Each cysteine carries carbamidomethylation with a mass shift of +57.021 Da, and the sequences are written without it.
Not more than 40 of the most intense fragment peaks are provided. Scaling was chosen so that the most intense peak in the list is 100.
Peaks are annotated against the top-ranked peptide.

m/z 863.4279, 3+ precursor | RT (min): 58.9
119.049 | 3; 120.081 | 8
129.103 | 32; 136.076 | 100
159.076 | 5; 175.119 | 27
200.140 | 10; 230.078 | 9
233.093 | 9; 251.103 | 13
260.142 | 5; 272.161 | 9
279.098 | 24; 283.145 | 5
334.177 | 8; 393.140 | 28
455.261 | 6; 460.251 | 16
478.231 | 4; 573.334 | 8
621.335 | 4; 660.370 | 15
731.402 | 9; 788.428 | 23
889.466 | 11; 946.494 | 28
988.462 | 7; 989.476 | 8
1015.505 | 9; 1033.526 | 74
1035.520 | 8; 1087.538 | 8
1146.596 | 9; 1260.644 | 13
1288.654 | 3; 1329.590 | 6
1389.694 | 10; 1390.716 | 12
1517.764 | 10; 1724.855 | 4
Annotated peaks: 175.119 (y1 +R) | 460.251 (y4 +GLD) | 573.334 (y5 +I) | 660.370 (y6 +S) | 731.402 (y7 +A) | 788.428 (y8 +G) | 889.466 (y9 +T) | 946.494 (y10 +G) | 1033.526 (y11 +S) | 1146.596 (y12 +I) | 1260.644 (y13 +N) | 1389.694 (y14 +E) | 279.098 (b2 +YD) | 393.140 (b3 +N) | 1015.505 (y11-H2O) | 251.103 (a2) | 159.076 (int. TG) | 230.078 (int. DN) | 260.142 (int. MK) | 272.161 (int. LTG) | 334.177 (int. GLY) | 136.076 (imm Y)
Peptide: YDNLTGLYMKENISGTGASIGLDR, probability 99%
Share of listed intensity explained: 75%; Neutral mass: 2587.262 Da; Order taken from the database: Y1-D2, L4-K10, G21-D23

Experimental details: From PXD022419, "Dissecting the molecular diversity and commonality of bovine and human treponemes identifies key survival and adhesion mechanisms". Recorded for this sample: material: cell pellet. Digestion was done with trypsin. Spectra were acquired on Q Exactive.